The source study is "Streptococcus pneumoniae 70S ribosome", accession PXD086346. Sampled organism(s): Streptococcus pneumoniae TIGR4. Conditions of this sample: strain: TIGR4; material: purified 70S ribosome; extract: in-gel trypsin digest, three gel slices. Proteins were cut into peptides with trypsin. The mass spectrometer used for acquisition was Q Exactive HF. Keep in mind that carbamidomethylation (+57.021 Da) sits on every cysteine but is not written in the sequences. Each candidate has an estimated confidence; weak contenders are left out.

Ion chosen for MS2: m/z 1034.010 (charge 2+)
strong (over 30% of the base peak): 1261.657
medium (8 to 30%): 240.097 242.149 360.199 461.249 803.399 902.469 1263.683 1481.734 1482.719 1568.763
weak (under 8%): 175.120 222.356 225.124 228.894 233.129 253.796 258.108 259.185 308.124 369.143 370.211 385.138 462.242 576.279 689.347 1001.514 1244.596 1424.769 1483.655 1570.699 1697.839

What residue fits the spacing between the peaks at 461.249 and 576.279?
The spacing of 115.030 matches aspartate (D), whose residue mass is 115.027.

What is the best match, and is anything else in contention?
LQQESGYPYVVNIDTANR
Certainty: high, 99%

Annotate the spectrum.
| m/z | ion |
|---|---|
| 175.120 | y1 |
| 360.199 | y3 |
| 461.249 | y4 |
| 576.279 | y5 |
| 689.347 | y6 |
| 803.399 | y7 |
| 902.469 | y8 |
| 1261.657 | y11 |
| 1481.734 | y13 |
| 1568.763 | y14 |
| 1697.839 | y15 |
| 242.149 | b2 |
| 370.211 | b3 |
| 225.124 | b2-NH3 |
| 240.097 | QE-H2O internal |
| 258.108 | QE internal |
| 308.124 | SGY internal |

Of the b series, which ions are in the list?
b2 and b3.

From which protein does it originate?
Ribonucleoside-diphosphate reductase (nrdE, A0A0H2UQ44), residues 351 to 368.

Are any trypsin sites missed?
The peptide contains none.

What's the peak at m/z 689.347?
What appears at m/z 689.347 is y6, namely the last 6 residues (IDTANR), charge 1+.